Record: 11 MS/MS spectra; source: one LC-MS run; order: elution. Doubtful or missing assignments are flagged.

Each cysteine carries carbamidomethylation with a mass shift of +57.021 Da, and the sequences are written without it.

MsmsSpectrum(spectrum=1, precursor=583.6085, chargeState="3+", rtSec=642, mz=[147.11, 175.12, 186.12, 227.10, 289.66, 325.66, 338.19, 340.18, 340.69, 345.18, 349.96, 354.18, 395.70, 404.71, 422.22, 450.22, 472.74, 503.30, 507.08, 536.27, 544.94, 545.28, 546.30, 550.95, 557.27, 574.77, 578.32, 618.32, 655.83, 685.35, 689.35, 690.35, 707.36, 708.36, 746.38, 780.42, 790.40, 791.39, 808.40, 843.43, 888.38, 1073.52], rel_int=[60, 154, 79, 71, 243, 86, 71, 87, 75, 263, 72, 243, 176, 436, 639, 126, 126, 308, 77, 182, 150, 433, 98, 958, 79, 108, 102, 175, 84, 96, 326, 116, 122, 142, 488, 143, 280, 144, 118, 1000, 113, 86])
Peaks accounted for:
ion	m/z
y(1)	175.12
b(5)-H3PO4(2+)	289.66
y(6)(2+)	345.18
b(6)-H3PO4(2+)	354.18
b(7)-H3PO4(2+)	404.71
y(8)(2+)	422.22
b(4)-H3PO4	450.22
y(9)(2+)	472.74
y(4)	503.30
precursor-H3PO4(3+)	550.95
b(11)-H3PO4(2+)	574.77
b(5)-H3PO4	578.32
y(5)	618.32
y(6)	689.35
b(6)-H3PO4	707.36
y(7)	746.38
b(7)-H3PO4	808.40
y(8)	843.43
b(7)-H2O	888.38
y(10)	1073.52
Leading candidate: RS(+79.97)HSKETPGADTQVR (confidence 60%); or RSHS(+79.97)KETPGADTQVR (confidence 40%)
Protein: Voltage-dependent N-type calcium channel subunit alpha-1B (Cacna1b, O55017) | Species: Mus musculus | Precursor neutral mass: 1747.804 Da

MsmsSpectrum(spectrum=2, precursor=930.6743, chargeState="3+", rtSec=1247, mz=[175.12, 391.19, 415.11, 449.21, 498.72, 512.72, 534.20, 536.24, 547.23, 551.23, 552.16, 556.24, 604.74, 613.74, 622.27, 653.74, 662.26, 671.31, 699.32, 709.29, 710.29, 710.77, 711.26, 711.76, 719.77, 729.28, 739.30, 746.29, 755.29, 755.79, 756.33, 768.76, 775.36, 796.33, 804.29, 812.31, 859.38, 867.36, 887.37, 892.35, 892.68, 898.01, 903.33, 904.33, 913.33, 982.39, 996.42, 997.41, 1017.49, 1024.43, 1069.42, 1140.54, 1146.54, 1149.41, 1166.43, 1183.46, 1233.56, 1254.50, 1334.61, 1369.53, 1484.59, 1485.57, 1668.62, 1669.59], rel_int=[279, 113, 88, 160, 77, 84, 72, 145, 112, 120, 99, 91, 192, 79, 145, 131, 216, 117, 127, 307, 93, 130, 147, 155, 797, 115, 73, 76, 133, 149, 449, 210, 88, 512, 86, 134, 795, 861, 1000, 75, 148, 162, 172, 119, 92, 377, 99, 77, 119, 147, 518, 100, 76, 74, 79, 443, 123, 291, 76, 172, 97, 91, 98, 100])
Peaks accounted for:
ion	m/z
y(1)	175.12
y(3)	391.19
b(3)	449.21
b(8)(2+)	512.72
y(4)-NH3	534.20
b(4)	536.24
b(9)-H3PO4(2+)	547.23
y(4)	551.23
b(10)-H3PO4(2+)	604.74
y(5)	622.27
b(11)-H3PO4(2+)	662.26
y(6)	709.29
b(12)-H3PO4(2+)	719.77
b(6)-NH3	739.30
b(13)-H3PO4(2+)	755.29
b(13)-H3PO4(2+) isotope	755.79
b(6)	756.33
b(12)(2+)	768.76
y(7)	796.33
b(13)(2+)	804.29
b(14)-H3PO4(2+)	812.31
a(7)	859.38
y(8)	867.36
b(7)	887.37
precursor-H3PO4(3+)	898.01
y(17)-H3PO4(2+)	903.33
b(16)-H3PO4(2+)	913.33
y(9)	982.39
b(8)	1024.43
y(10)	1069.42
y(11)-NH3	1166.43
y(11)	1183.46
y(12)	1254.50
y(13)	1369.53
y(16)-H3PO4	1668.62
Leading candidate: RYESYGMHS(+79.97)DDDANSDASSACSER (confidence 99%)
Cleavages seen: 17 of 23 | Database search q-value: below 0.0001 | Protein: CLIP-associating protein 2 (Clasp2, Q8BRT1) | Species: Mus musculus | Precursor neutral mass: 2789.001 Da

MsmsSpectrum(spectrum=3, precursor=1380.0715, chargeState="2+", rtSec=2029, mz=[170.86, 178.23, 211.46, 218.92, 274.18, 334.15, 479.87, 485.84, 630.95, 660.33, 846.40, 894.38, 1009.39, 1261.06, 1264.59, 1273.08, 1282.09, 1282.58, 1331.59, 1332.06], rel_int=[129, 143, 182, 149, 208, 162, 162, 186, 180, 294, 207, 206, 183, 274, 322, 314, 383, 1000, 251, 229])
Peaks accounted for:
ion	m/z
y(2)	274.18
y(5)	660.33
y(7)	846.40
b(8)	894.38
b(9)	1009.39
Leading candidate: AEGYEKTDDVS(+79.97)EKTS(+79.97)LADQEEVR (confidence 25%); or AEGYEKTDDVS(+79.97)EKT(+79.97)SLADQEEVR (confidence 15%); or AEGYEKTDDVSEKT(+79.97)S(+79.97)LADQEEVR (confidence 15%)
Precursor neutral mass: 2758.128 Da

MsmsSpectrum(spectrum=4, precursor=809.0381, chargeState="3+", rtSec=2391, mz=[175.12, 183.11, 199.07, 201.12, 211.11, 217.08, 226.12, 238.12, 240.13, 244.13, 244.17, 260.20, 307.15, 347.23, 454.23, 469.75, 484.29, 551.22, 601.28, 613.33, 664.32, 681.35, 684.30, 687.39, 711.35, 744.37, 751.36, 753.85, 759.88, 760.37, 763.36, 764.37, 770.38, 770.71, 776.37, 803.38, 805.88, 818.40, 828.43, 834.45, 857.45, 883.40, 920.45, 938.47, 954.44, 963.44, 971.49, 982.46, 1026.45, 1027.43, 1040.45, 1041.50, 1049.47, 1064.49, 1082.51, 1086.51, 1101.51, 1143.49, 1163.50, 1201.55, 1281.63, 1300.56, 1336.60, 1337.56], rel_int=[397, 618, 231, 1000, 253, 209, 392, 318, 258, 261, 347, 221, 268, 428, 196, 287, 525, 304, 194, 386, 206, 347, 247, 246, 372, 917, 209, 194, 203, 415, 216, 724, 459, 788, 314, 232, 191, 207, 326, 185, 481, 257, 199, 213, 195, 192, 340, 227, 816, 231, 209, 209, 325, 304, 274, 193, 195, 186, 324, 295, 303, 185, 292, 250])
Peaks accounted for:
ion	m/z
a(2)	201.12
b(2)-H2O	211.11
y(2)	260.20
y(3)	347.23
b(4)-H2O	454.23
b(8)-H2O(2+)	469.75
y(4)	484.29
y(5)	613.33
b(6)-H2O	681.35
y(6)	744.37
precursor-H3PO4(3+)	776.37
y(7)	857.45
y(8)	971.49
y(9)-H2O	1082.51
Leading candidate: EVDKNLKES(+79.97)SDENLMEHSLK (confidence 50%); or EVDKNLKESS(+79.97)DENLMEHSLK (confidence 40%)
Protein: Bone morphogenetic protein receptor type-2 (Bmpr2, O35607) | Species: Mus musculus | Precursor neutral mass: 2424.092 Da

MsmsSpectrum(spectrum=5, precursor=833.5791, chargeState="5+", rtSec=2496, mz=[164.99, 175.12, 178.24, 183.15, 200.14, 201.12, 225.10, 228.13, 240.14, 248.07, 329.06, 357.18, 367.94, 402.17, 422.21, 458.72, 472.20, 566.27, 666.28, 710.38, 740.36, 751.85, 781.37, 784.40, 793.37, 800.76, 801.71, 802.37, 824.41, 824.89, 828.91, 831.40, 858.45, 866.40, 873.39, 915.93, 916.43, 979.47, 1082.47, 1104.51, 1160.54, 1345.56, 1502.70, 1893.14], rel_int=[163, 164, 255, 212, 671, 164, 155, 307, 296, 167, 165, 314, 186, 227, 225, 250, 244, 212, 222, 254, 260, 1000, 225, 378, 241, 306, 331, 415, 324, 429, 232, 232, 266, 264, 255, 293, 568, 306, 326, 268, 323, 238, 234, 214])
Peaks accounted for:
ion	m/z
a(2)	200.14
b(2)	228.13
b(3)	357.18
y(4)	422.21
internal PTGTD	472.20
y(14)(2+)	751.85
y(15)-H2O(2+)	793.37
y(15)(2+)	802.37
b(8)-NH3	824.41
y(17)(2+)	916.43
b(18)(2+)	979.47
y(10)	1082.47
y(14)	1502.70
Leading candidate: NIEKPTGTDPAGRDS(+79.97)PIQSCQDLTPVSHSQSETQMGSK (confidence 45%); or NIEKPTGT(+79.97)DPAGRDSPIQSCQDLTPVSHSQSETQMGSK (confidence 5%)
Precursor neutral mass: 4162.859 Da

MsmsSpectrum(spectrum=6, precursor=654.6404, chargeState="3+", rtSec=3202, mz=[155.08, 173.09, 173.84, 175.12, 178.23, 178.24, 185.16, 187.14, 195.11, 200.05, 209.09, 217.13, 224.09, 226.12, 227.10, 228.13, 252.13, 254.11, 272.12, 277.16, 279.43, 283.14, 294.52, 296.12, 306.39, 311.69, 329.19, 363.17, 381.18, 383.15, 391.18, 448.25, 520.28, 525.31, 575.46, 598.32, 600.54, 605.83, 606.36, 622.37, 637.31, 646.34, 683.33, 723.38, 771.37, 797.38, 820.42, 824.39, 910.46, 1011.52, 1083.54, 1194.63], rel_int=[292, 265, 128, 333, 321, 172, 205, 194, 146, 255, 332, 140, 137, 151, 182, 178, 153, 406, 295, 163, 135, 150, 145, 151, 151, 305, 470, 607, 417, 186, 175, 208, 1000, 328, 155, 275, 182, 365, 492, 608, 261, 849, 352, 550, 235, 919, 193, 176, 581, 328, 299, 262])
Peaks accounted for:
ion	m/z
y(1)	175.12
internal PGP	252.13
b(3)-H2O	272.12
y(6)(2+)	311.69
y(3)	329.19
internal EPGP	381.18
y(5)	525.31
y(6)	622.37
y(13)-H3PO4(2+)	646.34
y(15)-H3PO4(2+)	723.38
b(9)	824.39
y(12)-H3PO4	1194.63
Leading candidate: STTEPGPPGYSVS(+79.97)PPVPGR (confidence 65%); or STTEPGPPGYS(+79.97)VSPPVPGR (confidence 25%)
Protein: Hepatic and glial cell adhesion molecule (Hepacam, Q640R3) | Species: Mus musculus | Precursor neutral mass: 1960.899 Da

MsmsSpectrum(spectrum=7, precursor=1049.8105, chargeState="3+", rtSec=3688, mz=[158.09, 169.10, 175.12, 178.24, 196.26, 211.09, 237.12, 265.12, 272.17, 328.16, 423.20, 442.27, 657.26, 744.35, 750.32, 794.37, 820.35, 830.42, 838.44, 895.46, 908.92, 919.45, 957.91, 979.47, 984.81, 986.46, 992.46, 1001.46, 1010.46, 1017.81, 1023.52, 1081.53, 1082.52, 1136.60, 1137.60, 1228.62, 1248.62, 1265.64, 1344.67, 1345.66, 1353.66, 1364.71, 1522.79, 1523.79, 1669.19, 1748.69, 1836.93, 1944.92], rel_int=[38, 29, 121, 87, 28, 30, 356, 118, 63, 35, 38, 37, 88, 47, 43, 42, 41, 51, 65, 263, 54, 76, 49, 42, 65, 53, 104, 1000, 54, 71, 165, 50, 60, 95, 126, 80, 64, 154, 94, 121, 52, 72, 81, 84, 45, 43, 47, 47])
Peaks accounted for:
ion	m/z
y(1)-NH3	158.09
y(1)	175.12
a(2)	237.12
b(2)	265.12
y(15)(2+)	830.42
y(7)	838.44
y(8)	895.46
y(18)-H2O(2+)	1010.46
y(9)	1023.52
y(10)	1136.60
y(10) isotope	1137.60
y(11)-NH3	1248.62
y(11)	1265.64
y(12)	1364.71
y(14)	1522.79
y(14) isotope	1523.79
Leading candidate: TYYS(+79.97)PVYRS(+79.97)PNHGTVELQGSQTALYR (confidence 50%); or TYY(+79.97)S(+79.97)PVYRSPNHGTVELQGSQTALYR (confidence 10%); or TYYS(+79.97)PVY(+79.97)RSPNHGTVELQGSQTALYR (confidence 5%); or TYY(+79.97)SPVYRS(+79.97)PNHGTVELQGSQTALYR (confidence 5%)
Precursor neutral mass: 3146.410 Da

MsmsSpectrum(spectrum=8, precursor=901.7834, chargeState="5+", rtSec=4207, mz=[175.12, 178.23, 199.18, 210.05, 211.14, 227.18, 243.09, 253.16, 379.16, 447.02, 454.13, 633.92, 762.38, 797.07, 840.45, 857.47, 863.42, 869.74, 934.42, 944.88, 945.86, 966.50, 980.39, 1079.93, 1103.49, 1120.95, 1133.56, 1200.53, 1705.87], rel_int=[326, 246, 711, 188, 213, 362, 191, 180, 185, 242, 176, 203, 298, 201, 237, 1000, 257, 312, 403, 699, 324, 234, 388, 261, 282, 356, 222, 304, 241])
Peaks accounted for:
ion	m/z
y(1)	175.12
a(2)	199.18
internal PL	211.14
b(2)	227.18
y(6)	762.38
y(8)	934.42
y(16)(2+)	944.88
y(17)(2+)	980.39
y(19)-NH3(2+)	1079.93
y(10)	1200.53
Leading candidate: LILDVEKT(+79.97)PT(+79.97)PLMANDSTETSEAGEEEEDHEGDSENKER (confidence 15%); or LILDVEKTPT(+79.97)PLMANDS(+79.97)TETSEAGEEEEDHEGDSENKER (confidence 5%); or LILDVEKT(+79.97)PTPLMANDS(+79.97)TETSEAGEEEEDHEGDSENKER (confidence 5%)
Precursor neutral mass: 4503.881 Da

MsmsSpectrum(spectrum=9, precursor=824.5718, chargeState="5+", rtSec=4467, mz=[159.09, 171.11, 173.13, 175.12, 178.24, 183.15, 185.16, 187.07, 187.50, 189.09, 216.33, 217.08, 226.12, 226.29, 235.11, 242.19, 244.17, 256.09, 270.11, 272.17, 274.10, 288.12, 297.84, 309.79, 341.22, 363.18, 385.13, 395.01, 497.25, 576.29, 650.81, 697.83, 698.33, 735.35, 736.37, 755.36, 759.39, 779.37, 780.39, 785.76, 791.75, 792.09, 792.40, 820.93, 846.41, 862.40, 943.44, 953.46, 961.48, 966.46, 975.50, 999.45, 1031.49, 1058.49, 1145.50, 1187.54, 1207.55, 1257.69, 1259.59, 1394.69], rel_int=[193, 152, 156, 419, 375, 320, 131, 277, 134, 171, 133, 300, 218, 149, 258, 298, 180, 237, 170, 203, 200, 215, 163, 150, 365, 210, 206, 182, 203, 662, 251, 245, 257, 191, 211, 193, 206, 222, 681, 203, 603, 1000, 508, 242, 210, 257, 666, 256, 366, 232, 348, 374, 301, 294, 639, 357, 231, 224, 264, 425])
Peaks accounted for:
ion	m/z
y(1)	175.12
b(2)	187.07
b(3)-H2O	256.09
b(3)	274.10
internal SEA	288.12
y(3)	363.18
b(4)-H2O	385.13
y(6)	576.29
y(13)(2+)	698.33
y(8)	780.39
y(9)	943.44
y(11)	1145.50
Leading candidate: ADSEASSGPLLDDKASSKNDLQS(+79.97)PTEHISDYGFGGVMGR (confidence 25%); or ADSEASS(+79.97)GPLLDDKASSKNDLQSPTEHISDYGFGGVMGR (confidence 10%); or ADSEASSGPLLDDKASS(+79.97)KNDLQSPTEHISDYGFGGVMGR (confidence 5%); or ADSEASSGPLLDDKAS(+79.97)SKNDLQSPTEHISDYGFGGVMGR (confidence 5%)
Precursor neutral mass: 4117.823 Da

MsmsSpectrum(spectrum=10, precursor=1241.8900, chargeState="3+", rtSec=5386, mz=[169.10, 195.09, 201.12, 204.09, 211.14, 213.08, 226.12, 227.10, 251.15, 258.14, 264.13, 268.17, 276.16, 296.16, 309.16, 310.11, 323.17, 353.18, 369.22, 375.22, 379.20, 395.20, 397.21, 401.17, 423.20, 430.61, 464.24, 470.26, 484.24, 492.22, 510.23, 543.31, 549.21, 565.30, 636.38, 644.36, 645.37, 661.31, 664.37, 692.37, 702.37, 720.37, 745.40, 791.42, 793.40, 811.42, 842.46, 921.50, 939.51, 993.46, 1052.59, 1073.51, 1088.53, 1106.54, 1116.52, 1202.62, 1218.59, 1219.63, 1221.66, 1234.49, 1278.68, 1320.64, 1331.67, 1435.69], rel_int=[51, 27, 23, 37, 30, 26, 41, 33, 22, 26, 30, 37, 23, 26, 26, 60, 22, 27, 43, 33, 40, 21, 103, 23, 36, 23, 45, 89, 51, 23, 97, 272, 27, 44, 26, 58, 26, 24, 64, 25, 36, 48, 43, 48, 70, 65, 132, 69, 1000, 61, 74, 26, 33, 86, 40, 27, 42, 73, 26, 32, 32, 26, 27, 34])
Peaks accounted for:
ion	m/z
internal PA	169.10
b(2)	195.09
internal LS	201.12
internal PL	211.14
y(2)-H2O	258.14
internal PAV	268.17
y(2)	276.16
internal PPT	296.16
b(3)	310.11
y(3)	375.22
internal PPTT	397.21
b(4)	423.20
y(9)(2+)	470.26
internal PLASD	484.24
b(5)-H2O	492.22
b(5)	510.23
y(5)	543.31
internal PPTTPA	565.30
y(6)	644.36
a(7)	692.37
b(7)	720.37
y(7)	745.40
y(8)	842.46
y(9)-H2O	921.50
y(9)	939.51
b(10)	993.46
y(10)	1052.59
b(11)-H2O	1088.53
b(11)	1106.54
b(12)	1219.63
Leading candidate: GHDLSPLASDILTNTSGS(+79.97)MDEGDDYLPPTTPAVEK (confidence 30%); or GHDLSPLASDILTNTS(+79.97)GSMDEGDDYLPPTTPAVEK (confidence 30%); or GHDLSPLASDILTNT(+79.97)SGSMDEGDDYLPPTTPAVEK (confidence 15%); or GHDLSPLASDILT(+79.97)NTSGSMDEGDDYLPPTTPAVEK (confidence 15%)
Protein: Microtubule-associated protein 2 (Map2, P20357) | Species: Mus musculus | Precursor neutral mass: 3722.648 Da

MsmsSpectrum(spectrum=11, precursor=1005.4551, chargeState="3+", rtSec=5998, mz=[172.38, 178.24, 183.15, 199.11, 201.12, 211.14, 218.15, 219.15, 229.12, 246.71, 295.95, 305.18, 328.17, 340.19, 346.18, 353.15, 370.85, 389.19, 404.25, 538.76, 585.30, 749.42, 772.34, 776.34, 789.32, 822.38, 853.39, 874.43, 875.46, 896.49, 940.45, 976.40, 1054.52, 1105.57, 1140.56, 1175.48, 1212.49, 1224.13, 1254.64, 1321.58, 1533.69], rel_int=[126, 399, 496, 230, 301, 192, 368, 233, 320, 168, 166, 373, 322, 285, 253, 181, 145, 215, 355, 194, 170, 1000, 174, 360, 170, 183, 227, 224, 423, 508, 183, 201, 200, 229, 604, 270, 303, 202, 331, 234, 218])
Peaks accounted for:
ion	m/z
y(2)-NH3	201.12
y(2)	218.15
y(3)	305.18
internal FPT-H2O	328.17
internal PIE	340.19
internal FPT	346.18
b(3)	389.19
y(4)	404.25
y(7)	749.42
b(7)	853.39
y(8)	896.49
y(10)	1140.56
Leading candidate: MKESETFSDSS(+79.97)PIEIIDEFPTFVSAK (confidence 55%); or MKESETFSDS(+79.97)SPIEIIDEFPTFVSAK (confidence 15%); or MKESETFS(+79.97)DSSPIEIIDEFPTFVSAK (confidence 10%)
Protein: Reticulon-4 (Rtn4, Q99P72) | Species: Mus musculus | Precursor neutral mass: 3013.343 Da

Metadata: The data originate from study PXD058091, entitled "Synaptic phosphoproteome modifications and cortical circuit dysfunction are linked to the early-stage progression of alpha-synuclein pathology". Sample species: Mus musculus. Conditions of this sample: strain: C57; material: sensorimotor cortex homogenate; treatment: alpha-synuclein preformed fibrils; time: 3 months post-injection; extract: phosphopeptide enrichment (PolyMAC). Enzyme: trypsin. Measured on Orbitrap Fusion Lumos (HCD).